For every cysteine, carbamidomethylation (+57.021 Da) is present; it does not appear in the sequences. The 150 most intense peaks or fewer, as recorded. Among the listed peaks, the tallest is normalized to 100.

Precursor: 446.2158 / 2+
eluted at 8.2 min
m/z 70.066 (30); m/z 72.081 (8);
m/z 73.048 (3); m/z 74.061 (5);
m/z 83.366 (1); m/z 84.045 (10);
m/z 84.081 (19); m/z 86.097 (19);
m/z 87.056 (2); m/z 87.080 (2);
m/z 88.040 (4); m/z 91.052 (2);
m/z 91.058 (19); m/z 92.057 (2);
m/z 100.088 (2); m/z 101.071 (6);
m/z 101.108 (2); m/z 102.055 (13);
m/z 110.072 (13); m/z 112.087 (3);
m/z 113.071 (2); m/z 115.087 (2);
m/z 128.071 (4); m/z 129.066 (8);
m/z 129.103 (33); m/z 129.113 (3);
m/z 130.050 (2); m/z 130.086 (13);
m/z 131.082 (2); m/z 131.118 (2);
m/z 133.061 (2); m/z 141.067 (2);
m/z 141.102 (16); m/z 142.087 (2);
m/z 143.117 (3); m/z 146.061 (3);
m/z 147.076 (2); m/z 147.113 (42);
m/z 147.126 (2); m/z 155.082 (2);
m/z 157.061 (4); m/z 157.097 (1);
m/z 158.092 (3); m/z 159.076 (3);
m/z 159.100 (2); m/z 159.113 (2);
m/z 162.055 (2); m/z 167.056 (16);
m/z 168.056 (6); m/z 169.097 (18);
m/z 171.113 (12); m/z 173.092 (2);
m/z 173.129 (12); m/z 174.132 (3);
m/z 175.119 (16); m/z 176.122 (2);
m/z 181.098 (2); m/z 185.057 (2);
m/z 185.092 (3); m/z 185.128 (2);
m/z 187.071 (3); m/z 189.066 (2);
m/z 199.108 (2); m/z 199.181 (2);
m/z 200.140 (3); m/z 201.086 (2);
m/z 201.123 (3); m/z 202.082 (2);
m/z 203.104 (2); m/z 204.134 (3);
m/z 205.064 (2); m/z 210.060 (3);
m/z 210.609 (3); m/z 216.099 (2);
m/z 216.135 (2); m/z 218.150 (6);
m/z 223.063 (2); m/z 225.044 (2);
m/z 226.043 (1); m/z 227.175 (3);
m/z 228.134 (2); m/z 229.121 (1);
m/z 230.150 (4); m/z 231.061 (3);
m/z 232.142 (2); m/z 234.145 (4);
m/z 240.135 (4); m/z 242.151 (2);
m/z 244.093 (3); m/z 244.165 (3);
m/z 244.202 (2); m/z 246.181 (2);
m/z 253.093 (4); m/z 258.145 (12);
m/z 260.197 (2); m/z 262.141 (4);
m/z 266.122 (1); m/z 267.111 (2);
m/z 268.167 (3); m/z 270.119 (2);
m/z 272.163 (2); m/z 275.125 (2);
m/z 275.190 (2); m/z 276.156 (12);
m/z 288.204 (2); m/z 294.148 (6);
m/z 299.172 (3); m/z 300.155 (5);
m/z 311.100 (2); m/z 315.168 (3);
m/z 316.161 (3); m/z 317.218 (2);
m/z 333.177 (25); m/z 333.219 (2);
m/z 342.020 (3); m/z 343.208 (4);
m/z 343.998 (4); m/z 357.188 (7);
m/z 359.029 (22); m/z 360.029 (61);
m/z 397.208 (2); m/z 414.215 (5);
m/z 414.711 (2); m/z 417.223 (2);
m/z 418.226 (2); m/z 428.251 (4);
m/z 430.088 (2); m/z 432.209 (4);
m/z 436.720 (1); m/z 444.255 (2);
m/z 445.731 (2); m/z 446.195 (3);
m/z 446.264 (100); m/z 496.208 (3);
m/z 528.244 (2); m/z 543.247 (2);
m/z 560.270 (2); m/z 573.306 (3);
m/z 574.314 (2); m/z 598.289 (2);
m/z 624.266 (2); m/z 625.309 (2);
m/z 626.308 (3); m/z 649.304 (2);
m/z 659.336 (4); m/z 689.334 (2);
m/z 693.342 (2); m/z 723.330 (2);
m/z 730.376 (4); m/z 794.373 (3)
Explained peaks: 147.113 y1 +K | 294.148 y2 +M[Oxidation] | 496.208 y4 +SD | 624.266 y5 +Q | 723.330 y6 +V | 794.373 y7 +A | 169.097 b2 +PA | 268.167 b3 +V | 598.289 b6 +QSD | 129.103 y1-H2O | 130.086 y1-NH3 | 230.150 y2-CH4SO | 432.209 y4-CH4SO | 560.270 y5-CH4SO | 659.336 y6-CH4SO | 730.376 y7-CH4SO | 141.102 a2 | 414.215 parent-CH4SO++ | 299.172 AVQ internal | 315.168 VQS internal | 70.066 Imm-P | 72.081 Imm-V | 84.045 Imm-Q-NH3 | 84.081 Imm-K-NH3 | 88.040 Imm-D | 101.071 Imm-Q | 101.108 Imm-K
Match: PAVQSDM[Oxidation]K
Est. probability: 99%
Mods: oxidation on M7
Chemical formula: C36H62N10O14S
Error: +0.3 ppm
Intensity explained: 29%
Source protein: Heat shock protein hsp-1 (hsp-1, P09446)
Location: 81-88
Taxon: Caenorhabditis elegans

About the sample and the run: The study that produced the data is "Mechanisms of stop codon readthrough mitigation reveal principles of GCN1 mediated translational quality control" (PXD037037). The study's record names Caenorhabditis elegans and Homo sapiens. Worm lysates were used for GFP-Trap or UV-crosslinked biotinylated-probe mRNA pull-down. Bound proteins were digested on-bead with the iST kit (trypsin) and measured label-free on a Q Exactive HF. Protein digestion was performed with trypsin. Tandem mass spectra were obtained on Q Exactive HF by means of HCD fragmentation.